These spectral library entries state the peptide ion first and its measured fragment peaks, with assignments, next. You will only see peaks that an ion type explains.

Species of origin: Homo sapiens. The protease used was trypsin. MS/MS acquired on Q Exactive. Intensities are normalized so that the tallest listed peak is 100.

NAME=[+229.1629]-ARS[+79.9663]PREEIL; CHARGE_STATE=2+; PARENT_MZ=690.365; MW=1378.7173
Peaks
112.086|13 [R-NH3 immonium]
230.169|71 [cleaved tag]
273.211|17 [a1]
301.207|29 [b1]
440.281|18 [b2-NH3]
454.765|10 [b6-H3PO4++]
457.307|25 [b2]
512.246|15 [int PREE]
519.286|22 [b7-H3PO4++]
526.328|65 [b3-H3PO4]
575.829|18 [b8-H3PO4++]
641.375|98 [parent-H3PO4++]
756.422|100 [y6]
825.443|21 [y7-H3PO4]
Confidence in the match: confident, 99%

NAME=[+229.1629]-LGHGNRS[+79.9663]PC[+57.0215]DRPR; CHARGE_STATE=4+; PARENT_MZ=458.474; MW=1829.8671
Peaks
110.071|100 [H immonium]
112.087|15 [R-NH3 immonium]
157.108|4 [y1-H2O]
158.092|6 [y1-NH3]
167.092|8 [int GH-CO]
175.119|25 [y1]
195.087|9 [int GH]
214.640|20 [y3++]
230.170|48 [cleaved tag]
254.161|7 [y2-H2O]
255.144|10 [y2-NH3]
269.171|7 [b3++]
272.171|28 [y2]
315.259|11 [a1]
343.253|15 [b1]
372.281|4 [a2]
400.275|65 [b2]
400.695|13 [y6++]
411.248|5 [y3-NH3]
424.240|6 [b6-NH3++]
428.273|9 [y3]
435.204|4 [y7-H3PO4++]
509.340|4 [a3]
537.335|5 [b3]
686.306|11 [y5-NH3]
Confidence in the match: confident, 99%

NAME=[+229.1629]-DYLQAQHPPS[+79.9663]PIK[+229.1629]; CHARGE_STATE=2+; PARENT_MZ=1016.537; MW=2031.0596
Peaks
110.071|32 [H immonium]
195.113|5 [int PP]
230.170|100 [cleaved tag]
235.119|12 [int HP]
345.197|52 [b1]
376.275|72 [y1]
480.266|17 [a2]
489.362|8 [y2]
508.260|45 [b2]
586.410|53 [y3]
593.349|14 [a3]
621.343|35 [b3]
655.433|77 [y4-H3PO4]
721.409|15 [a4]
749.402|63 [b4]
752.486|10 [y5-H3PO4]
792.444|10 [a5]
820.439|51 [b5]
849.542|20 [y6-H3PO4]
920.504|11 [a6]
947.512|5 [y6]
948.495|50 [b6]
949.500|53 [b6 isotope]
986.597|5 [y7-H3PO4]
1057.562|10 [a7]
1058.566|12 [a7 isotope]
1068.537|6 [b7-NH3]
1085.555|17 [b7]
1086.560|17 [b7 isotope]
Confidence in the match: confident, 99%

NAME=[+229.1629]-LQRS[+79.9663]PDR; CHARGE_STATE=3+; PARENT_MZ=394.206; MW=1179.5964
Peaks
112.087|25 [R-NH3 immonium]
157.108|4 [y1-H2O]
158.092|14 [y1-NH3]
175.119|100 [y1]
230.170|43 [cleaved tag]
273.119|9 [y2-NH3]
290.145|10 [y2]
314.210|13 [b3++]
315.258|16 [a1]
343.253|36 [b1]
348.720|7 [b4-H3PO4++]
361.546|6 [parent-H3PO4+++]
369.188|4 [y3-H2O]
370.171|7 [y3-NH3]
387.198|39 [y3]
454.763|5 [b6-H3PO4++]
456.218|11 [y4-H3PO4]
471.311|18 [b2]
610.386|6 [b3-NH3]
Confidence in the match: confident, 99%

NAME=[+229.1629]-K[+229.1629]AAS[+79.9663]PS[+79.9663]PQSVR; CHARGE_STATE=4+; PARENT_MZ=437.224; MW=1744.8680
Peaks
112.087|11 [R-NH3 immonium]
158.092|30 [y1-NH3]
159.112|27 [int SV-CO]
175.119|89 [y1]
187.107|13 [int SV]
226.118|10 [int PQ]
230.170|59 [cleaved tag]
257.160|14 [y2-NH3]
274.187|21 [y2]
293.668|15 [y5++]
294.218|29 [b1++]
329.735|57 [b2++]
361.218|100 [y3]
365.254|65 [b3++]
399.765|82 [b4-H3PO4++]
448.292|11 [b5-H3PO4++]
471.267|19 [y4-H2O]
472.250|75 [y4-NH3]
489.277|84 [y4]
586.330|33 [y5]
Confidence in the match: confident, 99%